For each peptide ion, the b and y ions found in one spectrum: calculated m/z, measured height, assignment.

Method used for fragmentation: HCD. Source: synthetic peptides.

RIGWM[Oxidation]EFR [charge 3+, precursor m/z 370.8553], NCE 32
175.12 83 y1
257.15 4 b4++
270.19 20 b2
322.19 100 y2
327.21 77 b3
451.23 79 y3
513.29 61 b4
598.27 13 y4
660.33 4 b5

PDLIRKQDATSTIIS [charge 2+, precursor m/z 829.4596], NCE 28
213.09 9 b2
219.13 6 y2
326.17 11 b3
439.26 3 b4
519.29 5 b9++
569.81 10 b10++
595.36 6 b5
613.33 9 b11++
663.85 56 b12++
720.40 100 b13++
723.42 9 y13++
776.94 59 b14++
851.51 5 b7
966.54 9 b8
1037.57 6 b9
1138.62 6 b10
1225.65 3 b11
1326.70 5 b12
1439.79 5 b13

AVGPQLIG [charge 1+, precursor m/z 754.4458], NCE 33
171.11 5 b2
189.12 4 y2
228.13 8 b3
302.21 3 y3
325.19 9 b4
430.27 3 y4
453.25 40 b5
527.32 36 y5
566.33 100 b6
584.34 12 y6
679.41 25 b7